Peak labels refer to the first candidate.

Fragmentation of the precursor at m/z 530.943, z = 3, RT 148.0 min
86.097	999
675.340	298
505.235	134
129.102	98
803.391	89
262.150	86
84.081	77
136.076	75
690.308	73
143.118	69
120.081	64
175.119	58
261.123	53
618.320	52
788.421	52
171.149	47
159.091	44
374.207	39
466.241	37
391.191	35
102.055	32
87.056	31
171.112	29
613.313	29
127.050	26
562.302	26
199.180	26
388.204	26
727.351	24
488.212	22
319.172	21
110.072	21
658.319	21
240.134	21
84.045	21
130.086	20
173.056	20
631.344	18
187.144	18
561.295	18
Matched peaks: {"175.119": "y1 +R", "262.150": "y2 +S", "391.191": "y3 +E", "505.235": "y4 +N", "618.320": "y5 +L", "675.340": "y6 +G", "788.421": "y7 +I", "173.056": "b2 +GD", "690.308": "b6", "803.391": "b7 +I", "488.212": "y4-17", "658.319": "y6-17", "143.118": "internal-IG-28", "171.112": "internal-IG", "261.123": "internal-PY", "374.207": "internal-PYI", "84.045": "imm. E-18", "84.081": "imm. K-17", "86.097": "imm. L/I", "87.056": "imm. N", "102.055": "imm. E", "136.076": "imm. Y"}
Proposed sequence: GDEKPYIIGLNESR
Confidence in the match: 0.99
Modified residues: none | Bonds covered: 9 of 13 | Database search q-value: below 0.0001 | Protein: Enoyl-CoA delta isomerase 1, mitochondrial (TRIADDRAFT_31655, B3S9B8) | Measured neutral mass: 1589.807 Da | Order not fixed by the main ion series: G1-D2, E3-Y6

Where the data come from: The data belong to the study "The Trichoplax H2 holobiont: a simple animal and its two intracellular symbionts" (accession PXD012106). Sample source (organism): Trichoplax sp. H2. The sample: material: whole animals. Digestion was done with trypsin. Fragmentation by HCD; spectra measured on Q Exactive.